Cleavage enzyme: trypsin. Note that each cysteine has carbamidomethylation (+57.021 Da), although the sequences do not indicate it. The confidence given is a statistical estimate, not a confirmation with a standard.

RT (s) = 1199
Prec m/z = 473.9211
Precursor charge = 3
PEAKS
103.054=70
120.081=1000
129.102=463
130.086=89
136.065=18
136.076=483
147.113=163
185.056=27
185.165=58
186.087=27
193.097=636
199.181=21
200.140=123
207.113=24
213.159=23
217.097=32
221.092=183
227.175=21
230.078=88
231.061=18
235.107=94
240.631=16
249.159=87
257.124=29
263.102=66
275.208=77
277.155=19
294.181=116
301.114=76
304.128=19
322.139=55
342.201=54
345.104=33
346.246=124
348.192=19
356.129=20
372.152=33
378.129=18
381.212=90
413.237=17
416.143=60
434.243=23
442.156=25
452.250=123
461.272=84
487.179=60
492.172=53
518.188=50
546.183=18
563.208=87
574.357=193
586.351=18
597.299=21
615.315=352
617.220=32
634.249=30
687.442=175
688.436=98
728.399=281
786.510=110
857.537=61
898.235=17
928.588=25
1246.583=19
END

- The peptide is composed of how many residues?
  13 residues long.

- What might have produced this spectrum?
  1. FDDNAAVILDAKK [99%]

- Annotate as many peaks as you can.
  - immonium F, 120.08
- y1-H2O, 129.10
- y1-NH3, 130.09
- y1, 147.11
- a2, 235.11
- int. NAA, 257.12
- b2, 263.10
- y2, 275.21
- int. DNA, 301.11
- int. ILD, 342.20
- int. DDN, 345.10
- y3, 346.25
- int. DNAA, 372.15
- b3, 378.13
- int. ILDA, 413.24
- int. DDNA, 416.14
- y4, 461.27
- b4, 492.17
- b5-NH3, 546.18
- b5, 563.21
- y5, 574.36
- b6-NH3, 617.22
- b6, 634.25
- y6, 687.44
- y7, 786.51
- y8, 857.54
- y9, 928.59

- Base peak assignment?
  mz=120.081; ion=immonium F; description=the immonium ion of phenylalanine

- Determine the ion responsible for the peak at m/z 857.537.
  m/z 857.537 is due to y8, that is, the last 8 residues (AVILDAKK), charge 1+.